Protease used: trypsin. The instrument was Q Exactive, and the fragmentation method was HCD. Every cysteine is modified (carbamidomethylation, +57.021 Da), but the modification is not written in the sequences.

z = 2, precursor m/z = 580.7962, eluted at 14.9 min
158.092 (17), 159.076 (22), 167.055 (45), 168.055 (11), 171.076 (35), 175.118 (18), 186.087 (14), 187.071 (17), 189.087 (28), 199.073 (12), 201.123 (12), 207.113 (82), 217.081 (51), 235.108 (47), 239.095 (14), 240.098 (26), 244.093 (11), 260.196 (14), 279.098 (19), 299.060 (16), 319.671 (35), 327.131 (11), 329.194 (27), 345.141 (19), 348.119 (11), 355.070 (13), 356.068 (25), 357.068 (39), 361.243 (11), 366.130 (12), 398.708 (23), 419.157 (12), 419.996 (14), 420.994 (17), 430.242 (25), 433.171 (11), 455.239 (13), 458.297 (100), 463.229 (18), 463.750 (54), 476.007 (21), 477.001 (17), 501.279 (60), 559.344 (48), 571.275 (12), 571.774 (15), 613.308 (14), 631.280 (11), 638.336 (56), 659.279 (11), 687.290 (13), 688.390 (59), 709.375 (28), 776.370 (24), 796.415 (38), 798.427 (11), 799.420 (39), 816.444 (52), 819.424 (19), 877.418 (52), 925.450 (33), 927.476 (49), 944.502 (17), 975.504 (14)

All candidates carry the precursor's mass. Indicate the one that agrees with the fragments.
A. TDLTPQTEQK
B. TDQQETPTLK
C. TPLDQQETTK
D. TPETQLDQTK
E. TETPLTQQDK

B fits best.

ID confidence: 0.99
Annotated peaks: [(260.196, "y2"), (361.243, "y3"), (458.297, "y4"), (559.344, "y5"), (688.390, "y6"), (816.444, "y7"), (944.502, "y8"), (217.081, "b2"), (345.141, "b3"), (798.427, "y7-H2O"), (799.420, "y7-NH3"), (927.476, "y8-NH3"), (463.750, "y8-H2O^2"), (199.073, "b2-H2O"), (327.131, "b3-H2O"), (189.087, "a2")]